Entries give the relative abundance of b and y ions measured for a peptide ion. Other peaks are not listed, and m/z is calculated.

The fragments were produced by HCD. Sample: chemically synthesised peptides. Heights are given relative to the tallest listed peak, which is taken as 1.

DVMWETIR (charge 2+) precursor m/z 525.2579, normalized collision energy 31
175.119; 0.07 y1,
215.103; 0.39 b2,
288.203; 0.03 y2,
346.143; 0.06 b3,
352.690; 0.03 y5^2,
389.251; 0.16 y3,
418.210; 0.06 y6^2,
518.293; 0.52 y4,
532.222; 0.02 b4,
704.373; 1.00 y5,
835.413; 0.87 y6

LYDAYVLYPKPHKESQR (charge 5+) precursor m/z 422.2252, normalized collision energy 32
175.119; 0.08 y1,
277.155; 0.18 b2,
324.177; 0.05 y5^2,
369.540; 0.28 y9^3,
390.210; 0.11 y3,
392.182; 0.43 b3,
392.707; 0.25 y6^2,
423.895; 0.17 y10^3,
441.233; 1.00 y7^2,
461.589; 0.02 y11^3,
463.219; 0.20 b4,
494.612; 0.02 y12^3,
505.281; 0.20 y8^2,
519.252; 0.22 y4,
553.807; 0.85 y9^2,
626.282; 0.06 b5,
635.339; 0.28 y10^2,
647.347; 0.27 y5,
691.881; 0.10 y11^2,
725.350; 0.01 b6,
741.415; 0.02 y12^2,
784.406; 0.10 y6,
881.459; 0.58 y7,
1009.554; 0.03 y8,
1106.607; 0.03 y9

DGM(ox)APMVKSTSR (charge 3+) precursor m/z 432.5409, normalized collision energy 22
173.056; 0.07 b2,
175.119; 0.03 y1,
262.151; 0.01 y2,
289.666; 0.05 y5^2,
320.091; 0.15 b3,
339.201; 0.02 y6^2,
363.199; 0.01 y3,
391.128; 0.02 b4,
404.721; 0.04 y7^2,
450.231; 0.09 y4,
453.247; 0.61 y8^2,
488.766; 1.00 y9^2,
562.284; 0.32 y10^2,
578.326; 0.04 y5,
590.794; 0.09 y11^2,
619.221; 0.01 b6,
677.394; 0.03 y6,
718.290; 0.01 b7,
808.435; 0.01 y7,
905.487; 0.01 y8

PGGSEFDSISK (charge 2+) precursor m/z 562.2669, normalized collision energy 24
147.113; 0.22 y1,
155.081; 0.54 b2,
212.103; 0.23 b3,
234.145; 0.61 y2,
299.135; 0.21 b4,
347.229; 0.07 y3,
428.178; 0.25 b5,
434.261; 0.44 y4,
485.230; 0.02 y9^2,
549.288; 0.19 y5,
575.246; 0.09 b6,
690.273; 0.41 b7,
696.356; 0.36 y6,
777.305; 0.08 b8,
825.399; 0.17 y7,
890.389; 0.12 b9,
912.431; 0.14 y8,
969.452; 0.50 y9,
977.421; 0.07 b10,
1026.474; 1.00 y10

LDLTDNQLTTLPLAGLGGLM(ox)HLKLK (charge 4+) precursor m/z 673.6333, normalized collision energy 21
147.113; 0.01 y1,
229.118; 0.08 b2,
342.202; 0.02 b3,
443.250; 0.02 b4,
488.630; 0.22 y14^3,
526.325; 0.02 y15^3,
558.277; 0.02 b5,
591.855; 0.06 y11^2,
593.690; 0.02 y17^3,
627.374; 0.04 y12^2,
683.916; 0.02 y13^2,
732.442; 1.00 y14^2,
784.110; 0.02 y22^3,
788.984; 0.06 y15^2,
800.378; 0.13 b7,
821.805; 0.05 y23^3,
839.508; 0.17 y16^2,
890.032; 0.29 y17^2,
913.463; 0.02 b8,
946.574; 0.06 y18^2,
1014.510; 0.02 b9,
1115.558; 0.04 b10

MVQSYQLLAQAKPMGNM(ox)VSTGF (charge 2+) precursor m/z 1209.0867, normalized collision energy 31
166.086; 0.13 y1,
223.108; 0.32 y2,
231.116; 0.29 b2,
324.155; 0.11 y3,
359.175; 0.72 b3,
411.187; 0.13 y4,
446.207; 0.41 b4,
609.270; 0.29 b5,
657.291; 0.08 y6,
737.329; 0.42 b6,
828.356; 0.10 y8,
850.413; 0.65 b7,
963.497; 0.40 b8,
1034.534; 0.20 b9,
1056.449; 1.00 y10,
1162.593; 0.08 b10,
1184.544; 0.45 y11,
1233.630; 0.20 b11,
1255.581; 0.36 y12,
1383.640; 0.17 y13,
1454.677; 0.49 y14,
1567.761; 0.34 y15,
1680.845; 0.14 y16,
1760.882; 0.06 b16,
1808.903; 0.06 y17

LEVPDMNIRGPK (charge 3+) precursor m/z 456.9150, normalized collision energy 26
147.113; 0.01 y1,
243.134; 0.39 b2,
244.166; 0.01 y2,
301.187; 0.01 y3,
342.202; 0.03 b3,
408.231; 0.08 y7^2,
457.288; 0.29 y4,
465.745; 0.02 y8^2,
514.271; 1.00 y9^2,
563.805; 0.64 y10^2,
570.372; 0.01 y5,
628.327; 0.22 y11^2,
684.415; 0.02 y6,
815.456; 0.03 y7,
930.483; 0.04 y8,
1027.535; 0.03 y9

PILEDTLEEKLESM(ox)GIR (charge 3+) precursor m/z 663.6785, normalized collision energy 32
175.119; 0.26 y1,
211.144; 1.00 b2,
288.203; 0.04 y2,
290.150; 0.04 y5^2,
324.228; 0.18 b3,
345.224; 0.09 y3,
453.271; 0.11 b4,
475.260; 0.07 y8^2,
492.260; 0.07 y4,
539.782; 0.08 y9^2,
568.298; 0.11 b5,
579.292; 0.16 y5,
641.350; 0.04 b11^2,
669.345; 0.08 b6,
708.334; 0.30 y6,
711.369; 0.16 y12^2,
768.882; 0.14 y13^2,
821.419; 0.34 y7,
833.404; 0.23 y14^2,
889.946; 0.58 y15^2,
946.488; 0.09 y16^2,
949.514; 0.13 y8,
1040.515; 0.05 b9,
1078.556; 0.11 y9,
1207.599; 0.12 y10

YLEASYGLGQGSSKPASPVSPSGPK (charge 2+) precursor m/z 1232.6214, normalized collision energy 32
147.113; 0.01 y1,
244.166; 0.11 y2,
277.155; 0.18 b2,
301.187; 0.17 y3,
388.219; 0.07 y4,
406.197; 0.17 b3,
477.234; 0.10 b4,
485.272; 0.70 y5,
564.266; 0.07 b5,
572.304; 0.42 y6,
671.372; 0.02 y7,
727.330; 0.03 b6,
755.897; 0.01 y16^2,
768.425; 0.50 y8,
840.949; 0.05 y18^2,
855.457; 0.20 y9,
869.460; 0.24 y19^2,
897.435; 0.06 b8,
897.439; 0.06 b18^2,
926.494; 0.06 y10,
950.992; 0.14 y20^2,
954.457; 0.03 b9,
994.508; 0.20 y21^2,
1023.547; 1.00 y11,
1030.026; 0.16 y22^2,
1082.515; 0.05 b10,
1082.531; 0.05 b22^2,
1094.548; 0.14 y23^2,
1139.537; 0.03 b11,
1151.090; 0.03 y24^2,
1151.642; 0.15 y12,
1226.569; 0.02 b12,
1238.674; 0.12 y13,
1313.601; 0.01 b13,
1325.706; 0.09 y14,
1382.727; 0.27 y15,
1441.696; 0.04 b14,
1510.786; 0.06 y16,
1567.807; 0.27 y17,
1609.786; 0.01 b16,
1680.891; 0.06 y18,
1696.818; 0.02 b17,
1737.913; 0.13 y19,
1892.939; 0.01 b19,
1900.976; 0.03 y20,
1979.971; 0.02 b20,
1988.008; 0.03 y21

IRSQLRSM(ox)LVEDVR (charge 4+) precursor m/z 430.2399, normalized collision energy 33
175.119; 0.56 y1,
270.192; 0.02 b2,
274.187; 0.96 y2,
281.172; 0.08 b7^3,
330.183; 0.03 b8^3,
377.738; 0.08 b6^2,
389.214; 0.15 y3,
421.254; 0.37 b7^2,
485.283; 0.05 b4,
494.771; 1.00 b8^2,
518.257; 0.54 y4,
551.313; 0.28 b9^2,
598.367; 0.04 b5,
600.848; 0.02 b10^2,
617.335; 0.18 y10^2